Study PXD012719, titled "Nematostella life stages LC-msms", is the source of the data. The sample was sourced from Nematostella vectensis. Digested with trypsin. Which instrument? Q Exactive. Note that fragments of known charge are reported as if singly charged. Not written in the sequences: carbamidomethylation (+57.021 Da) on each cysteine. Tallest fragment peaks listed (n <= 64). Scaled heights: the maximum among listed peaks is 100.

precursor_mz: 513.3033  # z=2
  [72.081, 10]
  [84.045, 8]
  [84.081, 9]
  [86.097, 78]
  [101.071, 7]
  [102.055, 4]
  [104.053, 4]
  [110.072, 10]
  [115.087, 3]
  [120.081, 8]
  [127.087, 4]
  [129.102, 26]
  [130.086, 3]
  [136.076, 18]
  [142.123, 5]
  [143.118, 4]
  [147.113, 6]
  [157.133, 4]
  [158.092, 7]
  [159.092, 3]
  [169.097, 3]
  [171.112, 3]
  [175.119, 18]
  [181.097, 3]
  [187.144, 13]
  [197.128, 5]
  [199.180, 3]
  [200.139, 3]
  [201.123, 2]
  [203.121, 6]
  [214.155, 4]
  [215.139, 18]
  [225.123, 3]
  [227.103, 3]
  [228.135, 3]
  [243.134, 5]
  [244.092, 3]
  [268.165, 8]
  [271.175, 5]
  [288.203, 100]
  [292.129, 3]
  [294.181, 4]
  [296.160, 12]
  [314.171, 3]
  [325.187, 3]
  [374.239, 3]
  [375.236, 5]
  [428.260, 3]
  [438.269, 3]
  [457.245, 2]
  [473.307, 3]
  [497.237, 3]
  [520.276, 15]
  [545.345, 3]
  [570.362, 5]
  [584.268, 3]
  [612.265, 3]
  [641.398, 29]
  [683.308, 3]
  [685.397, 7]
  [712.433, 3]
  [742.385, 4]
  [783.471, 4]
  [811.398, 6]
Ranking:
#1 ELAAPAVGIGK [99%]
Calculated mass: 1024.5917 Da
Error: +0.3 ppm
Share of listed intensity explained: 43%
Bonds covered: 6 of 10
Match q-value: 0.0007
Protein: Transketolase-like pyrimidine-binding domain-containing protein (NEMVEDRAFT_v1g183837, A7RZQ9)
Protein's organism: Nematostella vectensis
Precursor neutral mass: 1024.592 Da
Order not shown by the fragments: E1-L2, P5-A6, G8-G10
Fragment ions:
  [72.081, 10] (imm. V)
  [84.045, 8] (imm. E-H2O)
  [84.081, 9] (imm. K-NH3)
  [86.097, 78] (imm. L/I)
  [101.071, 7] (unassigned)
  [102.055, 4] (a1+)
  [104.053, 4] (unassigned)
  [110.072, 10] (unassigned)
  [115.087, 3] (unassigned)
  [120.081, 8] (unassigned)
  [127.087, 4] (unassigned)
  [129.102, 26] (y1-H2O+)
  [130.086, 3] (y1-NH3+)
  [136.076, 18] (unassigned)
  [142.123, 5] (unassigned)
  [143.118, 4] (unassigned)
  [147.113, 6] (y1+)
  [157.133, 4] (unassigned)
  [158.092, 7] (unassigned)
  [159.092, 3] (unassigned)
  [169.097, 3] (unassigned)
  [171.112, 3] (unassigned)
  [175.119, 18] (unassigned)
  [181.097, 3] (unassigned)
  [187.144, 13] (unassigned)
  [197.128, 5] (unassigned)
  [199.180, 3] (unassigned)
  [200.139, 3] (unassigned)
  [201.123, 2] (unassigned)
  [203.121, 6] (unassigned)
  [214.155, 4] (unassigned)
  [215.139, 18] (a2+)
  [225.123, 3] (b2-H2O+)
  [227.103, 3] (unassigned)
  [228.135, 3] (int(AVG))
  [243.134, 5] (b2+)
  [244.092, 3] (unassigned)
  [268.165, 8] (int(PAV))
  [271.175, 5] (unassigned)
  [288.203, 100] (unassigned)
  [292.129, 3] (unassigned)
  [294.181, 4] (unassigned)
  [296.160, 12] (b3-H2O+)
  [314.171, 3] (b3+)
  [325.187, 3] (int(PAVG))
  [374.239, 3] (y4+)
  [375.236, 5] (unassigned)
  [428.260, 3] (unassigned)
  [438.269, 3] (int(PAVGI))
  [457.245, 2] (unassigned)
  [473.307, 3] (y5+)
  [497.237, 3] (unassigned)
  [520.276, 15] (unassigned)
  [545.345, 3] (unassigned)
  [570.362, 5] (unassigned)
  [584.268, 3] (unassigned)
  [612.265, 3] (unassigned)
  [641.398, 29] (y7+)
  [683.308, 3] (unassigned)
  [685.397, 7] (unassigned)
  [712.433, 3] (y8+)
  [742.385, 4] (unassigned)
  [783.471, 4] (y9+)
  [811.398, 6] (unassigned)